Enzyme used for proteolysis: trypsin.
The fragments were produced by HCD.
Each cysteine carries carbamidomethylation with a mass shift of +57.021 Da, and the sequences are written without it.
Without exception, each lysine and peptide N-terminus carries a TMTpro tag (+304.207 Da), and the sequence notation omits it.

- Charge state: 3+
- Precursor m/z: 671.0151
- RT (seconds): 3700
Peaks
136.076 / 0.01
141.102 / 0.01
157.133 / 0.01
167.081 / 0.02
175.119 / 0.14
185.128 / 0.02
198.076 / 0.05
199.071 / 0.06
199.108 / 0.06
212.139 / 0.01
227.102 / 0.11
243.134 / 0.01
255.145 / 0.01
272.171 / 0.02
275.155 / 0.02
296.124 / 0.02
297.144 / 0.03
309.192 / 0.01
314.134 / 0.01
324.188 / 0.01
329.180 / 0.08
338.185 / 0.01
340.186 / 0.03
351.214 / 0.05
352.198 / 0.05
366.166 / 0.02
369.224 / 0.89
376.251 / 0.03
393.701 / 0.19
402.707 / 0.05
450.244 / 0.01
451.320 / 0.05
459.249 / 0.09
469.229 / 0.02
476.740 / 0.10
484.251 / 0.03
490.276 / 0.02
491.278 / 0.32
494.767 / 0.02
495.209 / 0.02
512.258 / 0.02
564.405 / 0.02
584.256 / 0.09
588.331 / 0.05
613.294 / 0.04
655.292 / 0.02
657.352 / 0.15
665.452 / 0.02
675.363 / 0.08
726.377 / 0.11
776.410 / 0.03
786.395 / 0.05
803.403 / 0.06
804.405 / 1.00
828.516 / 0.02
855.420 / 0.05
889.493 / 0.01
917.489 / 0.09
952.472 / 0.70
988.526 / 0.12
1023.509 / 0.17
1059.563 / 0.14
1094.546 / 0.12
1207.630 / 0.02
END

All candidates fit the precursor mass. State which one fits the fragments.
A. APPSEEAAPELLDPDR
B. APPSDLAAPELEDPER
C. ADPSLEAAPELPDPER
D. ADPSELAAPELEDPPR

Final answer: D, ADPSELAAPELEDPPR.

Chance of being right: 0.99
Annotation: 175.119 = y(1); 272.171 = y(2); 369.224 = y(3); 484.251 = y(4); 613.294 = y(5); 726.377 = y(6); 855.420 = y(7); 952.472 = y(8); 476.740 = y(8)++; 1023.509 = y(9); 512.258 = y(9)++; 1094.546 = y(10); 1207.630 = y(11); 376.251 = b(1); 491.278 = b(2); 588.331 = b(3); 675.363 = b(4); 804.405 = b(5); 917.489 = b(6); 988.526 = b(7); 1059.563 = b(8); 255.145 = y(2)-NH3; 351.214 = y(3)-H2O; 352.198 = y(3)-NH3; 657.352 = b(4)-H2O; 786.395 = b(5)-H2O; 776.410 = a(5); 889.493 = a(6); 157.133 = int. LA-CO; 185.128 = int. LA; 199.108 = int. PE-CO; 227.102 = int. PE; 243.134 = int. EL; 296.124 = int. PSE-H2O; 314.134 = int. PSE; 340.186 = int. PEL; 469.229 = int. PELE; 584.256 = int. PELED